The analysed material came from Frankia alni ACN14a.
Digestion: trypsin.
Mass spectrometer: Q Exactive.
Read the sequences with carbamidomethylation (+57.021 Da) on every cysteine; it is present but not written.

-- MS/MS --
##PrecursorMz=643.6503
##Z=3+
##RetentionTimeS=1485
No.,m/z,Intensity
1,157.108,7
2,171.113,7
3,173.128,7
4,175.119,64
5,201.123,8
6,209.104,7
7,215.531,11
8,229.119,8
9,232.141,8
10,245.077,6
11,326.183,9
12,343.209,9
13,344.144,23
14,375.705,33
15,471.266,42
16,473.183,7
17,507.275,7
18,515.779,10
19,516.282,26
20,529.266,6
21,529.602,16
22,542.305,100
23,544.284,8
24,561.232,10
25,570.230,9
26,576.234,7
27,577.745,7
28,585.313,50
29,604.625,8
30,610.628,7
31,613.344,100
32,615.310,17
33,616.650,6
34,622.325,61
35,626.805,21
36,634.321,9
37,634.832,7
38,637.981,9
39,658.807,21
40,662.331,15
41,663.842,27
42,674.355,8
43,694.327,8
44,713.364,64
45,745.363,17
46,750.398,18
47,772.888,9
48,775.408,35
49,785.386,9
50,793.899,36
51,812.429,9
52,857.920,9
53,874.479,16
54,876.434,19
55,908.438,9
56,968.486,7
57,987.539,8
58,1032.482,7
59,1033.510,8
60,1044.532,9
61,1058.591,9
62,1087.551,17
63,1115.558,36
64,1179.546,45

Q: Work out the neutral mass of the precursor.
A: Computed: 1927.929 Da. Method: (m/z − 1.00728) × 3.

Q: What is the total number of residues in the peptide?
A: The peptide has 18 residues.

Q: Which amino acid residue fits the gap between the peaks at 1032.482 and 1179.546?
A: A difference of 147.064 is observed; it matches phenylalanine (F), residue mass 147.068.

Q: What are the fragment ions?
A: 175.119 = y1+ +R; 343.209 = y3+ +PA; 471.266 = y5+ +GA; 542.305 = y6+ +A; 613.344 = y7+ +A; 750.398 = y8+ +H; 375.705 = y8++; 908.438 = y17++; 201.123 = b2+ +IS; 1032.482 = b9+; 1179.546 = b10+ +F; 658.807 = b11++ +H; 694.327 = b12++ +A; 157.108 = y1-H2O+; 326.183 = y3-NH3+; 876.434 = y17-CH4SO++; 968.486 = b9-CH4SO+; 173.128 = a2+; 637.981 = prec-NH3+++

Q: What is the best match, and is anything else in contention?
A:
1. ISEM(ox)DRNLGFHAAGAPAR 0.99

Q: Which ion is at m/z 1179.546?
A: Peak m/z 1179.546 -> b10+: the first 10 residues (ISEMDRNLGF), charge 1+.